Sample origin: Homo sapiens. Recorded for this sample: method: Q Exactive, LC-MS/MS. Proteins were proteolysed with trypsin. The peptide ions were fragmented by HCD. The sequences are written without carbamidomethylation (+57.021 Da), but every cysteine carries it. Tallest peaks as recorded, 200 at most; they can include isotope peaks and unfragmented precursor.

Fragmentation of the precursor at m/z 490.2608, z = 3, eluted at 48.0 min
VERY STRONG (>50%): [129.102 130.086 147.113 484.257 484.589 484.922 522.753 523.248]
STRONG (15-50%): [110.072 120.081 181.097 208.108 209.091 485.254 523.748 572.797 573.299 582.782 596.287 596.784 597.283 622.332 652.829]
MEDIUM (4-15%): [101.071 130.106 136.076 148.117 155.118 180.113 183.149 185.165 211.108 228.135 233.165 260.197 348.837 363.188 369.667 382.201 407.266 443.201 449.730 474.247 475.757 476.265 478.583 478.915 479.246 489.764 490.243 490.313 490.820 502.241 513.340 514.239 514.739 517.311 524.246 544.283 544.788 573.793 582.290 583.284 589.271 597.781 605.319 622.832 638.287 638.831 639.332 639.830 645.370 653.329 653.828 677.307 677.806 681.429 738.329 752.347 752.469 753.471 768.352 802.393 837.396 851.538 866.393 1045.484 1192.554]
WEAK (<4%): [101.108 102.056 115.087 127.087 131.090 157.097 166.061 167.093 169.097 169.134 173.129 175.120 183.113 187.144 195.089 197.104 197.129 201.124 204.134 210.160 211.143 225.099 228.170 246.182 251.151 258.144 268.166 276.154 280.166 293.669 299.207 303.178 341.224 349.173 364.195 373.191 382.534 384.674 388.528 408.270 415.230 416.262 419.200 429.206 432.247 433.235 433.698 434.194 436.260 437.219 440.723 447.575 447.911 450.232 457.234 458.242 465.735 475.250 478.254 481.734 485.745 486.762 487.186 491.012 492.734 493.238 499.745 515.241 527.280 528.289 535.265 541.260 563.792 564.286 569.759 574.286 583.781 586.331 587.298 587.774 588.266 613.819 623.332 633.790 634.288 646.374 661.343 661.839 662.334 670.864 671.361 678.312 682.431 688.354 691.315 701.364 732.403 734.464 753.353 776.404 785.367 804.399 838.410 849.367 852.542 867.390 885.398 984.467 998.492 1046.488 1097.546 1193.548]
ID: QPVGHSRQGDFIK (0.99)
Elemental formula: C64H101N21O19
Peak labels: parent-NH3^3+ 484.589, b10-NH3^2+ 523.248, b10-H2O^2+ 522.753, y1-H2O 129.102, parent-H2O^3+ 484.257, y1 147.113, y1-NH3 130.086, parent-NH3^3+ iso1 484.922, b11-NH3^2+ 596.784, b11-H2O^2+ 596.287, b10-NH3^2+ iso1 523.748, y10^2+ 572.797, F immonium 120.081, b2-H2O 208.108, b11-NH3^2+ iso1 597.283, H immonium 110.072, y11^2+ 622.332, b2-NH3 209.091, y10^2+ iso1 573.299, b12-H2O^2+ 652.829, parent-NH3^3+ iso2 485.254, b12-H2O^2+ iso1 653.329, y8^2+ 475.757, y11^2+ iso1 622.832, b9^2+ 474.247, y3 407.266, y9^2+ 544.283, y2 260.197, b10-NH3^2+ iso2 524.246, b10-NH3 1045.484, b11-NH3 1192.554, b5-NH3 502.241, y10^3+ 382.201, a1 101.071, b12-H2O^2+ iso2 653.828, y9^2+ iso1 544.788, y1 iso1 148.117, b11-NH3^2+ iso2 597.781, b6-NH3 589.271, y1-H2O iso1 130.106, y11^2+ iso2 623.332, b12^2+ 661.839, y10-NH3^2+ 564.286, b10-NH3 iso1 1046.488, K immonium 101.108, int(GH-CO) 167.093, y1-NH3 iso1 131.090, y11-NH3^2+ 613.819, y12^2+ 670.864, int(GH) 195.089, y12^3+ 447.575, b11-NH3 iso1 1193.548, int(VG) 157.097, y3^2+ 204.134, y12^2+ iso1 671.361, int(PV-CO) 169.134, b7-NH3^2+ 373.191, y12^3+ iso1 447.911, b8-NH3^2+ 437.219, int(HS-CO) 197.104, y3 iso1 408.270, b9-NH3^2+ 465.735, y10^3+ iso1 382.534, int(HS) 225.099, int(PV) 197.129, y10-H2O^2+ 563.792